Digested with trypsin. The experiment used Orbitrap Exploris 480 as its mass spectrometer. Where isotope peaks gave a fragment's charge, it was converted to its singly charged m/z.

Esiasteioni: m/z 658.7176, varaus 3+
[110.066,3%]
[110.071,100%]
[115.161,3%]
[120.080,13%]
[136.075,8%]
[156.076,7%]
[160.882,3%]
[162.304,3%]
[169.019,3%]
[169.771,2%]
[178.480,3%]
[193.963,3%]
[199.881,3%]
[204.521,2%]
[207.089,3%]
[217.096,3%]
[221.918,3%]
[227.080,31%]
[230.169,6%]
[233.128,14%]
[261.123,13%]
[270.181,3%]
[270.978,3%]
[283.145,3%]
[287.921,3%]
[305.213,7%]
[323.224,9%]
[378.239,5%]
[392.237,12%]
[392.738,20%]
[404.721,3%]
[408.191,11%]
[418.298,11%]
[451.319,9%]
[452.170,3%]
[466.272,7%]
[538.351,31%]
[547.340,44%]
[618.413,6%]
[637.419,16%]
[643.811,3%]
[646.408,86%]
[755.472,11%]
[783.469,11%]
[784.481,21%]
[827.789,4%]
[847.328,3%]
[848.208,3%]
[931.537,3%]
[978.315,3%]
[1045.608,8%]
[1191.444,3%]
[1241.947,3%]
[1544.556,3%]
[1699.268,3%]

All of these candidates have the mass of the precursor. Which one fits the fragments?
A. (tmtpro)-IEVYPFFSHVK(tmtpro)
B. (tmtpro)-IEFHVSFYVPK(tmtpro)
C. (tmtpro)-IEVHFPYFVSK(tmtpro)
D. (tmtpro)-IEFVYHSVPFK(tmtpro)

(tmtpro)-IEVHFPYFVSK(tmtpro) (C).

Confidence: firm, 99%
Ions assigned: imm H at 110.07, imm F at 120.08, imm Y at 136.08, internal-PY-CO at 233.13, internal-PY at 261.12, intact tag at 305.21, b4++ at 392.24, internal-FPY at 408.19, b1+ at 418.30, y1+ at 451.32, y2+ at 538.35, b2+ at 547.34, a3+ at 618.41, y3+ at 637.42, b3+ at 646.41, a4+ at 755.47, b4+ at 783.47, y4+ at 784.48